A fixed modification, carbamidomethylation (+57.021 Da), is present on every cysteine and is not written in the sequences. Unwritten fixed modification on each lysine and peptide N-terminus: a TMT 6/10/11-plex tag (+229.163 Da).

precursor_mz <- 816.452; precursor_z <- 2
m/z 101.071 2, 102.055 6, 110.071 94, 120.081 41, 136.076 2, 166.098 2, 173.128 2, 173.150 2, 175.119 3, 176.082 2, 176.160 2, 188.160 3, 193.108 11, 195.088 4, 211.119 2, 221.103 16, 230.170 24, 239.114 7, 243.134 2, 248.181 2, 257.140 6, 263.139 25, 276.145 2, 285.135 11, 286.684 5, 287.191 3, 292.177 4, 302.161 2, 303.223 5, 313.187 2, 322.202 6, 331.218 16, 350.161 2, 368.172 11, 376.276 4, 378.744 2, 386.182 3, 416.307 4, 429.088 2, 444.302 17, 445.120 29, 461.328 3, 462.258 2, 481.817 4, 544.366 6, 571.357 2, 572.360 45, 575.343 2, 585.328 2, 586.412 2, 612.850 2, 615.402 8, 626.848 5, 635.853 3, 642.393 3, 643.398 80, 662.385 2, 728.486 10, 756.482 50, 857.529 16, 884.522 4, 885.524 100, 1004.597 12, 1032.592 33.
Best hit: TLQALEFHTVPF
Posterior probability: 99%
Next best: none
PTMs: only the fixed ones
Molecular formula: C75[13C]4H119N16[15N]O20
Calculated mass: 1630.8922 Da
Share of listed intensity explained: 84%
Bonds covered: 10 of 11
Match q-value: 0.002
Taxon: Homo sapiens
Precursor neutral mass: 1630.889 Da
Residues whose order the peaks leave open: P11-F12
Ion assignments: 101.071 (immonium Q), 102.055 (immonium E), 110.071 (immonium H), 120.081 (immonium F), 211.119 (HT-CO internal), 221.103 (HT-H2O internal), 230.170 (whole tag), 239.114 (HT internal), 243.134 (LE internal), 257.140 (FH-CO internal), 263.139 (y2), 285.135 (FH internal), 303.223 (a1), 313.187 (LQA internal), 331.218 (b1), 368.172 (FHT-H2O internal), 386.182 (FHT internal), 416.307 (a2), 444.302 (b2), 544.366 (a3), 572.360 (b3), 585.328 (b8²⁺), 615.402 (a4), 626.848 (b9-H2O²⁺), 635.853 (b9²⁺), 643.398 (b4), 728.486 (a5), 756.482 (b5), 857.529 (a6), 885.524 (b6), 1004.597 (a7), 1032.592 (b7)

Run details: The biological source of the sample is Homo sapiens. Conditions of this sample: material: seminal plasma. Peptides were generated by digestion with trypsin. Measured on LTQ Orbitrap Velos (HCD).